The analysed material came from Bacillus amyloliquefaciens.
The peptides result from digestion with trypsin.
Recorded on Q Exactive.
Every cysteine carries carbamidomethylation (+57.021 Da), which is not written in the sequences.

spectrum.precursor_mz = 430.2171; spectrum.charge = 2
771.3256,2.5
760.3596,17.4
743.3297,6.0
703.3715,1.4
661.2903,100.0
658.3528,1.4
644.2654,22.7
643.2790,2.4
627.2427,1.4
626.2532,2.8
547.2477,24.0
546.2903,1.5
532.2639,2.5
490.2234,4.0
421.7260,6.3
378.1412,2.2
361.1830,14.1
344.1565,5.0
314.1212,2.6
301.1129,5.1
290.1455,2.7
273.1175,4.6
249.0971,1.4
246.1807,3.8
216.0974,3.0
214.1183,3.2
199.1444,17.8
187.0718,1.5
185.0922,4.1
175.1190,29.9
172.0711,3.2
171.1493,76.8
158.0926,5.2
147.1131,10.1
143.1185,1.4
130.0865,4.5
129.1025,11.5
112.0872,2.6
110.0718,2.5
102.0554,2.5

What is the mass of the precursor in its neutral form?
In daltons, 858.420, from (m/z − 1.00728) × 2.

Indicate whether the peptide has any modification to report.
The answer is no.

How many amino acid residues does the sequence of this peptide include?
It has 8 residues.

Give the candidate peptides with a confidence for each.
VVNGEADR (almost certain)

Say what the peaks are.
175.1190: y1 | 290.1455: y2 | 361.1830: y3 | 490.2234: y4 | 547.2477: y5 | 661.2903: y6 | 760.3596: y7 | 199.1444: b2 | 158.0926: y1-NH3 | 273.1175: y2-NH3 | 344.1565: y3-NH3 | 643.2790: y6-H2O | 644.2654: y6-NH3 | 743.3297: y7-NH3 | 171.1493: a2 | 172.0711: internal NG | 187.0718: internal GE | 214.1183: internal VN | 301.1129: internal NGE | 102.0554: E immonium | 112.0872: R-NH3 immonium